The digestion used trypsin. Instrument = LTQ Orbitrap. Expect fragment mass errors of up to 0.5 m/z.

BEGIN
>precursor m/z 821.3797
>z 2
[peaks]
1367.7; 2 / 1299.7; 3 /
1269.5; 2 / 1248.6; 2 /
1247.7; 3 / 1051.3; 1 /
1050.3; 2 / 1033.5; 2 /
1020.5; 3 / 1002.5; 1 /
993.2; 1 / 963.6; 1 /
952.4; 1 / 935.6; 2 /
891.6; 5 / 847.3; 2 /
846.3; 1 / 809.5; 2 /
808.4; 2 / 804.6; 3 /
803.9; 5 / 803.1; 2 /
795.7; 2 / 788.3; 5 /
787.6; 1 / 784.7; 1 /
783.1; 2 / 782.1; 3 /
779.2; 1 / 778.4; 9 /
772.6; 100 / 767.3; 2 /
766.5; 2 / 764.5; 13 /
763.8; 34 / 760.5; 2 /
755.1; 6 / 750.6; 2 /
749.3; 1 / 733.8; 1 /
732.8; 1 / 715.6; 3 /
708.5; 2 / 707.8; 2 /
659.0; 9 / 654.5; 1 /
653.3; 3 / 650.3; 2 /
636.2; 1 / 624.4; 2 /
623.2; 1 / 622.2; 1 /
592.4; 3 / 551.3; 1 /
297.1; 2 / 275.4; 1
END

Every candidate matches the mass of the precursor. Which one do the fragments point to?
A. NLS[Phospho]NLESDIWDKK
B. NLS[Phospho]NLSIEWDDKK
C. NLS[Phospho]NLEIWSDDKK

Answer: C (NLS[Phospho]NLEIWSDDKK). Matched b and y ions by option: 10 for A, 8 for B and 12 for C.

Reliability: 99%
Ion assignments:
592.4 y5
778.4 y6
891.6 y7
1020.5 y8
1247.7 y10
707.8 y11 2+
764.5 y12 2+
1367.7 b11
659.0 y11-H3PO4 2+
715.6 y12-H3PO4 2+
297.1 b3-H3PO4
653.3 b6-H3PO4
766.5 b7-H3PO4
847.3 b7-NH3
772.6 precursor-H3PO4 2+
779.2 y6 iso1
1248.6 y10 iso1